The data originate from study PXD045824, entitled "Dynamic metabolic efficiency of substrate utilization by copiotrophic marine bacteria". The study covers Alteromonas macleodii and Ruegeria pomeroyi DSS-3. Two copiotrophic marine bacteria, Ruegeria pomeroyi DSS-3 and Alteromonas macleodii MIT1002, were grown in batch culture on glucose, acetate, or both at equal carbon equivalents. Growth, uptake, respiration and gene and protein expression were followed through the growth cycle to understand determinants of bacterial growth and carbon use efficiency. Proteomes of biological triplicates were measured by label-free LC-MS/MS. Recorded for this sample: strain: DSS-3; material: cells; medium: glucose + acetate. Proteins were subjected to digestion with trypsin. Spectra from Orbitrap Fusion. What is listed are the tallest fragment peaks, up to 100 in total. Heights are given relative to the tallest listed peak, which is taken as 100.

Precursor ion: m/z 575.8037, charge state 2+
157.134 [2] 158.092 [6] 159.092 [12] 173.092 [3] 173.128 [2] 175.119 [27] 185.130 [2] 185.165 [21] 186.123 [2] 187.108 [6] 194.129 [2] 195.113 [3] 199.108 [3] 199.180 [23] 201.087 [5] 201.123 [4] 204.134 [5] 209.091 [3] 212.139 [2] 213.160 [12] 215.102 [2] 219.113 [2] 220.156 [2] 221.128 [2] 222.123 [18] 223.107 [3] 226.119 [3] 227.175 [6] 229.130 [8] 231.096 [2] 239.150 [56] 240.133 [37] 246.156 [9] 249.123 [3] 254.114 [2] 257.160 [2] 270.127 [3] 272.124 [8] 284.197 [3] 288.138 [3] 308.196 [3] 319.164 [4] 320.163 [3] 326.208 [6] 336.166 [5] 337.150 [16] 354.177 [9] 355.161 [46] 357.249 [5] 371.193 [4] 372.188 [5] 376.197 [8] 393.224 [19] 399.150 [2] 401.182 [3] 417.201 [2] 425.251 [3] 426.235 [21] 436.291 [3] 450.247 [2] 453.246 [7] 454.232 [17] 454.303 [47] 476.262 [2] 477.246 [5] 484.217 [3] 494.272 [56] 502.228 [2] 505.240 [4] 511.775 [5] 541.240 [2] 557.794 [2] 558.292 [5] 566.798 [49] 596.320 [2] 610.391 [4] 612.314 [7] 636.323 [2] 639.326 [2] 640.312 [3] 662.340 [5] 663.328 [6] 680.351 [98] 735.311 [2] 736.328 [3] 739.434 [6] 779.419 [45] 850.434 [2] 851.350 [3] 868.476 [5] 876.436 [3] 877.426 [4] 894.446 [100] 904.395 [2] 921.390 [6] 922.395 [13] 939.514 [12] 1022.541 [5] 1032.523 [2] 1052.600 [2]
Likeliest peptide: QKDVWTFAR 99%
Modified residues: none; Formula: C53H79N15O14; Backbone bonds with an ion: 8 of 8; Source protein: Transporter, Tim44 family (SPO3886, Q5LLN6); Protein's organism: Ruegeria pomeroyi; Order taken from the database: none
Fragment annotation: 894.45 -> y7, 680.35 -> y5, 239.15 -> b2-H2O, 494.27 -> y4, 566.80 -> parent-H2O++, 355.16 -> b3-NH3, 779.42 -> y6, 240.13 -> b2-NH3, 175.12 -> y1, 393.22 -> y3, 454.23 -> b4-NH3, 159.09 -> imm W, 354.18 -> b3-H2O, 246.16 -> y2, 376.20 -> y3-NH3, 229.13 -> y2-NH3, 453.25 -> b4-H2O, 663.33 -> y5-NH3, 187.11 -> int. DV-CO, 158.09 -> y1-NH3, 372.19 -> b3, 511.78 -> y8++, 1022.54 -> y8, 662.34 -> y5-H2O, 477.25 -> y4-NH3, 877.43 -> y7-NH3, 320.16 -> b5-H2O++, 249.12 -> int. TF, 401.18 -> int. DVW, 876.44 -> y7-H2O, 640.31 -> b5-NH3, 502.23 -> int. DVWT, 221.13 -> int. TF-CO, 257.16 -> b2, 219.11 -> int. FA, 476.26 -> y4-H2O, 215.10 -> int. DV, 639.33 -> b5-H2O
Further peaks fit a co-eluting peptide: VLAEEGVPPLK, charge 2, m/z 576.34; its peaks: 213.16 -> b2, 284.20 -> b3, 357.25 -> y3, 454.30 -> y4, 610.39 -> y6, 739.43 -> y7, 868.48 -> y8, 939.51 -> y9, 1052.60 -> y10